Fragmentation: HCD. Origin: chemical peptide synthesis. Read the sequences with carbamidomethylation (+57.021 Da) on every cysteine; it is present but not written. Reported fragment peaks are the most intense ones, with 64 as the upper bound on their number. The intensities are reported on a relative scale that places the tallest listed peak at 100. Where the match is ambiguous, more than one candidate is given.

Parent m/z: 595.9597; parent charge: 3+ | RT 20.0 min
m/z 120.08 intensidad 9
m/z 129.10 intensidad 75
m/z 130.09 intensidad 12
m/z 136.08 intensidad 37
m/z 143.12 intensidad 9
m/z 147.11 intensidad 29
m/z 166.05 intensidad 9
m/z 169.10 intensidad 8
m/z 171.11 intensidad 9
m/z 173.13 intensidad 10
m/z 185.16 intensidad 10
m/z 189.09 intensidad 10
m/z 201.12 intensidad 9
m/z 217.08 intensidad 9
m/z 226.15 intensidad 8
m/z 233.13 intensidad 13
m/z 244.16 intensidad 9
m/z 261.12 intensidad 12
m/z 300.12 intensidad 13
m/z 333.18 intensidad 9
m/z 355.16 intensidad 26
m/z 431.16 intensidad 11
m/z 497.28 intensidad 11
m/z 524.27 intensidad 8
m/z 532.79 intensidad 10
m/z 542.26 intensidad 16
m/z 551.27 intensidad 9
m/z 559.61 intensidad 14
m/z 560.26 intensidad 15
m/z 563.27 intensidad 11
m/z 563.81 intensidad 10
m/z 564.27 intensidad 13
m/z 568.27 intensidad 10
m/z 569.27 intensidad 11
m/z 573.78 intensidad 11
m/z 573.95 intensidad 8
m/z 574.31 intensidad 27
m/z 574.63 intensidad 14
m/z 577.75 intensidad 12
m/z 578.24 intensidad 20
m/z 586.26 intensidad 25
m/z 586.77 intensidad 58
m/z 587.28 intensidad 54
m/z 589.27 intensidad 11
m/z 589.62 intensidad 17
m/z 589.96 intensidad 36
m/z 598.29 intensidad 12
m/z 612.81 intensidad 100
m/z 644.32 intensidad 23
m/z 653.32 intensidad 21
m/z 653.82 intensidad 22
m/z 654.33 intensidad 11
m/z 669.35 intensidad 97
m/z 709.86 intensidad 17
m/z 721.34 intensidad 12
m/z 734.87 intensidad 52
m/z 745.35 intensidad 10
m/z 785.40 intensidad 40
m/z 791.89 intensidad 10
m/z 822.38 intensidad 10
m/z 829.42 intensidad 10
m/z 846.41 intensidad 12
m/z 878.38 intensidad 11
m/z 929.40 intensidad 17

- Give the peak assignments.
  129.10	y1-18
130.09	y1-17
147.11	y1
189.09	a2
217.08	b2
300.12	b3-18
333.18	y3
431.16	b4-18
497.28	y9(2+)
532.79	y10(2+)
589.96	p-18(3+)
612.81	y11(2+)
669.35	y12(2+)
734.87	y13(2+)
785.40	y14(2+)

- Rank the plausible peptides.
  ESTMICAGPKHIQGEK
Match probability: 0.99
Lower-ranked matches: nothing close